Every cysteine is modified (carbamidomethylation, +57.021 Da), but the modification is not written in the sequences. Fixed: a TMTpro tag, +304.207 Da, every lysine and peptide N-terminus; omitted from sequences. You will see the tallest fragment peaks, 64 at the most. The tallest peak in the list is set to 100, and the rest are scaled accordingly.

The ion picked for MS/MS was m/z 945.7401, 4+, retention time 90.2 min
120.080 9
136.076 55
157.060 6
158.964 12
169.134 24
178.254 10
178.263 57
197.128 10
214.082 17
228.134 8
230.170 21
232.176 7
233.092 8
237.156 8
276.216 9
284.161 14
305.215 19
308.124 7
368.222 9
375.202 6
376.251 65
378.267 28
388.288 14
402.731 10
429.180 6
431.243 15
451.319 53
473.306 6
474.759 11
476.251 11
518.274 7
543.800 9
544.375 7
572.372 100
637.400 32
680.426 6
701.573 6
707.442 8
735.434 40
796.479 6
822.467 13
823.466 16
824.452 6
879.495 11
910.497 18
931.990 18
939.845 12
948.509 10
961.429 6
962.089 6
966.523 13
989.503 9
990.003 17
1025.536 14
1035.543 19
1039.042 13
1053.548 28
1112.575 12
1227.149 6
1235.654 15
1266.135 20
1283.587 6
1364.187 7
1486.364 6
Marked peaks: 451.32 -> y1 +K; 637.40 -> y2 +W; 823.47 -> y4 +GE; 910.50 -> y5 +S; 1025.54 -> y6 +D; 931.99 -> y10(2+); 989.50 -> y11(2+) +D; 1039.04 -> y12(2+) +V; 1112.58 -> y13(2+) +F; 1266.14 -> y16(2+) +SGY; 1364.19 -> y18(2+) +PV; 376.25 -> b1 +A; 473.31 -> b2 +P; 572.37 -> b3 +V; 735.43 -> b4 +Y; 822.47 -> b5 +S; 879.50 -> b6 +G; 966.52 -> b7 +S; 1053.55 -> b8 +S; 948.51 -> b7-18; 1035.54 -> b8-18; 544.38 -> a3; 707.44 -> a4; 169.13 -> internal PV-28; 197.13 -> internal PV; 284.16 -> internal SPV; 308.12 -> internal YSG; 824.45 -> internal DFKE; 120.08 -> F immonium; 136.08 -> Y immonium; 305.22 -> cleaved tag; 990.00 -> y11(2+)+i
Match: APVYSGSSPVSGYFVDFKEEDSGEWK, probability 0.99
Molecular formula: C155[13C]21H258N32[15N]6O53
Bonds covered: 18 of 25
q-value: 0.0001
Protein match: Myomesin 2 (Myom2, Q14BI5)
Observed mass: 3778.931 Da
Order taken from the database: P9-V10, S11-Y13, F17-E20, G23-E24

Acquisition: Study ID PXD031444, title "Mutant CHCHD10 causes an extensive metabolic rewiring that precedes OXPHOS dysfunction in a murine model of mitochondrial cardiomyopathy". Source species: Mus musculus. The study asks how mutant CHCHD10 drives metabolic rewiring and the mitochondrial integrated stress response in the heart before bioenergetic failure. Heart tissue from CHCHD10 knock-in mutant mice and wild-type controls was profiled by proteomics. The sample: material: heart. The protease here was trypsin. MS instrument: Orbitrap Fusion Lumos | fragmentation: HCD.